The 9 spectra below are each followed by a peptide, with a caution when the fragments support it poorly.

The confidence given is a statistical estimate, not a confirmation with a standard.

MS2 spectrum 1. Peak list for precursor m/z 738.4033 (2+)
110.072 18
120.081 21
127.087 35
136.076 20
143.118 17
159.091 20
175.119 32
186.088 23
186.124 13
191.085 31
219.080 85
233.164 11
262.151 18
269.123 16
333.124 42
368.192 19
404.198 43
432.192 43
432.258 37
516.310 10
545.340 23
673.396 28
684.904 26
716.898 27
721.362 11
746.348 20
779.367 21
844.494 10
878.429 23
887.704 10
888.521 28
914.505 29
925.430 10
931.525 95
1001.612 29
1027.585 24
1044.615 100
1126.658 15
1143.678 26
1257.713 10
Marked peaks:
175.12	y1 +R
262.15	y2 +S
432.26	y4 +GL
545.34	y5 +L
673.40	y6 +Q
844.49	y7 +K(+43.01)
931.53	y8 +S
1044.62	y9 +L
1143.68	y10 +V
1257.71	y11 +N
219.08	b2 +M(+15.99)A
333.12	b3 +N
432.19	b4 +V
914.51	y8-NH3
1027.59	y9-NH3
1126.66	y10-NH3
269.12	b3-CH4SO
368.19	b4-CH4SO
191.09	a2
404.20	a4
186.09	AN internal
Peptide candidates:
1. M(+15.99)ANVLSK(+43.01)QLGLSR [90%]
Modifications: oxidation on M1 and carbamylation on K7; Elemental formula: C61H110N20O20S; Bond coverage: 10 of 12

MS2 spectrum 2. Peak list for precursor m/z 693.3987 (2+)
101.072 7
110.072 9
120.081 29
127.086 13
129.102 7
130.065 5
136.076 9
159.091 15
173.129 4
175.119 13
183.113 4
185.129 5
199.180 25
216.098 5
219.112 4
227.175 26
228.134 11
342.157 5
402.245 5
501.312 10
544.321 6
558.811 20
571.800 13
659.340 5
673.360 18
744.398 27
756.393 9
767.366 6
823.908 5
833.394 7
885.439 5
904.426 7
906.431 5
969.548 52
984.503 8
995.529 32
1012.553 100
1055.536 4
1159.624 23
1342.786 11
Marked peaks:
175.12	y1 +R
544.32	y5
673.36	y6 +E
744.40	y7 +A
1012.55	y9 +PK(+43.01)
1159.62	y10 +F
227.18	b2 +LL
995.53	y9-NH3
571.80	y10-NH3++
199.18	a2
101.07	Q immonium
120.08	F immonium
Peptide candidates:
1. LLFPK(+43.01)AEQAGLR [90%]
Modifications: carbamylation on K5; Elemental formula: C63H104N18O17; Bond coverage: 6 of 11

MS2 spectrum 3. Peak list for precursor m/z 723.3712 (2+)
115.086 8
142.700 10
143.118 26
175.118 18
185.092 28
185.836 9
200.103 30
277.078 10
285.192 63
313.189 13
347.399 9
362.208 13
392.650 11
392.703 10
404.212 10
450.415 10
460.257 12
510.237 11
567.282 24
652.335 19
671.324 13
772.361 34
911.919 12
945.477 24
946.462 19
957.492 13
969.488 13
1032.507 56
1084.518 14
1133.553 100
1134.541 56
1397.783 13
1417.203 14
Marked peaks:
362.21	y3 +SQK
945.48	y9
1032.51	y10 +S
1133.55	y11 +T
567.28	y11++
652.34	y13++ +GI
200.10	b3 +AAG
313.19	b4 +I
392.70	y7-NH3++
115.09	a2
285.19	a4
Peptide candidates:
1. AAGITSGSARPN(+0.98)SQK [75%]
2. AAGITSGSARPNSQ(+0.98)K [5%]
The peaks do not settle the modification site.

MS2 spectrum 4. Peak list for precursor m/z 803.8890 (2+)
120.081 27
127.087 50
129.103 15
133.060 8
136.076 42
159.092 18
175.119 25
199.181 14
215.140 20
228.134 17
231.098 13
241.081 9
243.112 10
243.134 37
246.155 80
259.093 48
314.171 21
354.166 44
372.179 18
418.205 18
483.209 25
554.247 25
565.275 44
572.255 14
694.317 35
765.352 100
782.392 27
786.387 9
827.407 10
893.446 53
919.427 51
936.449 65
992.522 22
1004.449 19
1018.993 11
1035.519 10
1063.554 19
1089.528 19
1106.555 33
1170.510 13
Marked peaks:
175.12	y1 +R
246.16	y2 +A
418.21	y4 +GD
565.28	y5 +F
694.32	y6 +E
765.35	y7 +A
936.45	y8 +K(+43.01)
1035.52	y9 +V
1106.56	y10 +A
259.09	b2 +EE
372.18	b3 +L
572.26	b5 +EA
919.43	y8-NH3
1089.53	y10-NH3
241.08	b2-H2O
354.17	b3-H2O
483.21	b4-H2O
554.25	b5-H2O
231.10	a2
215.14	EL-CO internal
243.13	EL internal
314.17	LEA internal
120.08	F immonium
Peptide candidates:
1. EELEAVK(+43.01)AEFGDAR [90%]
Modifications: carbamylation on K7; Elemental formula: C68H107N19O26; Bond coverage: 11 of 13

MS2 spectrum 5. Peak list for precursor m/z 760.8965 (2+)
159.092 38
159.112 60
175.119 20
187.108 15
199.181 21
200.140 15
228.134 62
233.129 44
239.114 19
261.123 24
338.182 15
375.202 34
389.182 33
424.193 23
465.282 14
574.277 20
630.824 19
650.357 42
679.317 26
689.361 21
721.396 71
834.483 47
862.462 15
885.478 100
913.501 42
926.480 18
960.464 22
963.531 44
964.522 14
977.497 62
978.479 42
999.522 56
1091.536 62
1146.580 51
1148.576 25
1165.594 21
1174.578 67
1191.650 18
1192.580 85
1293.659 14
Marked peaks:
175.12	y1 +R
689.36	y7
885.48	y9 +PV
999.52	y10 +N
1146.58	y11 +F
1293.66	y12 +F
228.13	b2 +(+57.02)-IG
375.20	b3 +F
200.14	a2
Peptide candidates:
1. (+57.02)-IGFFNPVATGGEVR [35%]

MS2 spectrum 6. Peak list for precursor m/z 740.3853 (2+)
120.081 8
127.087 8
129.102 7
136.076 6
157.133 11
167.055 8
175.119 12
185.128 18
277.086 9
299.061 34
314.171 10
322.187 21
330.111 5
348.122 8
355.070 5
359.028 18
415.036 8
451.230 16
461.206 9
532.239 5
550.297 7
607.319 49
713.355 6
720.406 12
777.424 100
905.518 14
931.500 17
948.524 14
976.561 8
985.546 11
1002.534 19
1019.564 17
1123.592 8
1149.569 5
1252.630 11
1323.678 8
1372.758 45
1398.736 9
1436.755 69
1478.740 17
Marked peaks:
175.12	y1 +R
322.19	y2 +F
451.23	y3 +E
550.30	y4 +V
607.32	y5 +G
720.41	y6 +L
777.42	y7 +G
948.52	y8 +K(+43.01)
1019.56	y9 +A
185.13	b2 +LA
314.17	b3 +E
461.21	b4 +M(+15.99)
532.24	b5 +A
931.50	y8-NH3
1002.53	y9-NH3
1149.57	y10-NH3
157.13	a2
277.09	EM(+15.99) internal
330.11	AEM(+15.99)-H2O internal
348.12	AEM(+15.99) internal
120.08	F immonium
Peptide candidates:
1. LAEM(+15.99)AK(+43.01)GLGVEFR [90%]
Modifications: oxidation on M4 and carbamylation on K6; Elemental formula: C64H106N18O20S; Bond coverage: 11 of 12

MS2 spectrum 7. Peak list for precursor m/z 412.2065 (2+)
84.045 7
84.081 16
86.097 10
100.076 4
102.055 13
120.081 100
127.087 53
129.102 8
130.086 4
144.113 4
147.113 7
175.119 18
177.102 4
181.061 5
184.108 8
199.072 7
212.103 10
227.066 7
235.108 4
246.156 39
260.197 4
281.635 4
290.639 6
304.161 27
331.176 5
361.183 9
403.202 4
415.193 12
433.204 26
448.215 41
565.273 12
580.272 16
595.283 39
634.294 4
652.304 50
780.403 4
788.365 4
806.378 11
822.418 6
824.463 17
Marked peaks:
175.12	y1 +R
246.16	y2 +A
361.18	y3 +D
448.22	y4 +S
595.28	y5 +F
652.30	y6 +G
634.29	y6-H2O
212.10	b2-NH3
144.11	a1
403.20	prec-H2O++
235.11	FS internal
120.08	F immonium
Peptide candidates:
1. K(+43.01)GFSDAR [80%]
2. (+43.01)-KGFSDAR [10%]
The peaks do not settle the modification site.

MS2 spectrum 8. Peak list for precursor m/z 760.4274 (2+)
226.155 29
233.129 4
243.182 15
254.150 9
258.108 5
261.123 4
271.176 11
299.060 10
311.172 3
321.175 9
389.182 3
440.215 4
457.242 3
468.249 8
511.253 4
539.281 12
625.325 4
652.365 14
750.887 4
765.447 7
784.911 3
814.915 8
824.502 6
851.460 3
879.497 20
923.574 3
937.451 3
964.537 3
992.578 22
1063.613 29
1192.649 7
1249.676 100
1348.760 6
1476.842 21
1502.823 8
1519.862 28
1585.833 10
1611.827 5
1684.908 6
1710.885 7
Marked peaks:
321.18	y3 +SSK
468.25	y4 +F
539.28	y5 +A
652.37	y6 +L
765.45	y7 +L
879.50	y8 +N
992.58	y9 +L
1063.61	y10 +A
1192.65	y11 +E
1249.68	y12 +G
1348.76	y13 +V
271.18	b2 +(+43.01)-KV
457.24	b4 +GE
254.15	b2-NH3
311.17	b3-NH3
440.22	b4-NH3
511.25	b5-NH3
851.46	b8-NH3
964.54	b9-NH3
243.18	a2
258.11	GEA internal
Peptide candidates:
1. (+43.01)-KVGEALNLLAFSSK [60%]
2. K(+43.01)VGEALNLLAFSSK [30%]
The peaks do not settle the modification site.

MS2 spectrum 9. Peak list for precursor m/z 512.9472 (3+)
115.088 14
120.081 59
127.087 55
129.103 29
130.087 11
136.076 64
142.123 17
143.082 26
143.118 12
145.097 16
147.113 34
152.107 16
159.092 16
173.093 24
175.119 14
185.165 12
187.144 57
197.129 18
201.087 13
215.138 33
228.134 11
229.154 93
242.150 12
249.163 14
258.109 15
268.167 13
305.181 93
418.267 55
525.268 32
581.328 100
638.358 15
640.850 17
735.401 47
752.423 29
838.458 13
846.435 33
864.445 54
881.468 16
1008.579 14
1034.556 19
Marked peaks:
147.11	y1 +K
305.18	y3 +GT
418.27	y4 +L
581.33	y5 +Y
752.42	y6 +K(+43.01)
881.47	y7 +E
215.14	b2 +LT
129.10	y1-H2O
130.09	y1-NH3
735.40	y6-NH3
864.45	y7-NH3
1034.56	y9-NH3
197.13	b2-H2O
268.17	b3-H2O
525.27	b6-H2O
638.36	b7-H2O
187.14	a2
115.09	AA-CO internal
143.08	AA internal
145.10	TA-CO internal
173.09	TA internal
201.09	AE internal
258.11	AEG internal
136.08	Y immonium
Peptide candidates:
1. LTAAEGLEK(+43.01)YLGTK [90%]
Modifications: carbamylation on K9; Elemental formula: C68H113N17O23; Bond coverage: 7 of 13

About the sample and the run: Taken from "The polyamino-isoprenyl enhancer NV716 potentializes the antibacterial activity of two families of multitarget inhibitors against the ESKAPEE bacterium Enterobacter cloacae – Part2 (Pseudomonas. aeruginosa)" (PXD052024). Species sampled: Pseudomonas aeruginosa BWHPSA046. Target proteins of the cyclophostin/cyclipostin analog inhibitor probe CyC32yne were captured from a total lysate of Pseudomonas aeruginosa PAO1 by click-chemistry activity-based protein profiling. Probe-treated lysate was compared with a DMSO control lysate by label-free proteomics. Digestion of the proteins employed trypsin. Instrument = Q Exactive Plus. These are deconvoluted peaks, so an ion of higher charge, the precursor included, can appear at its 1+ m/z.